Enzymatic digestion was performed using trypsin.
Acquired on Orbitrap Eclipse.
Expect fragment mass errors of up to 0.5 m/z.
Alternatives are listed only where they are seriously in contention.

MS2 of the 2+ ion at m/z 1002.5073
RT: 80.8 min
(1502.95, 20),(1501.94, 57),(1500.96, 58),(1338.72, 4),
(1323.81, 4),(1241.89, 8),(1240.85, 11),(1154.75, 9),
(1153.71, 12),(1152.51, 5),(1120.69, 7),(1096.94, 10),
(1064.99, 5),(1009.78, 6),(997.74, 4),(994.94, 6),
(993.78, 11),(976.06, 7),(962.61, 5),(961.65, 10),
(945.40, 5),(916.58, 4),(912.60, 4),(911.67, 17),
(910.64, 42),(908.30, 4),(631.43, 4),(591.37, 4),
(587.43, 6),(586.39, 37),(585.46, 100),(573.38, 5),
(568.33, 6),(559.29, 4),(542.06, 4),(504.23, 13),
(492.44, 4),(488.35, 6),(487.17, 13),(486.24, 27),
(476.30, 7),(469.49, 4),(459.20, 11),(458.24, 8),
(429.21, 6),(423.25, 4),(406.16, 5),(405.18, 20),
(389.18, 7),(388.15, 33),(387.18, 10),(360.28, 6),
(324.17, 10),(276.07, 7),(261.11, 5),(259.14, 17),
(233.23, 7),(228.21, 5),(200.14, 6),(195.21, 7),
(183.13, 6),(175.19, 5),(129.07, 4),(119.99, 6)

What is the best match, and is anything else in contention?
QM[+15.9949]EVPYSGSVPLDPSLLR, 99%

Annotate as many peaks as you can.
  175.19 y1+
  585.46 y5+
  910.64 y8+
  1009.78 y9+
  1096.94 y10+
  1153.71 y11+
  1240.85 y12+
  1500.96 y14+
  276.07 b2+
  405.18 b3+
  504.23 b4+
  908.30 b8+
  259.14 b2-NH3+
  387.18 b3-H2O+
  388.15 b3-NH3+
  486.24 b4-H2O+
  476.30 a4+
  573.38 a5+
  993.78 p-H2O++
  389.18 b3-NH3+ M+1
  406.16 b3+ M+1
  586.39 y5+ M+1
  911.67 y8+ M+1
  1154.75 y11+ M+1
  1241.89 y12+ M+1
  1501.94 y14+ M+1

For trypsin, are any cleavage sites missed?
None were missed.

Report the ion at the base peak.
m/z 585.46 is identified as y5+, representing the last 5 residues (PSLLR), charge 1+.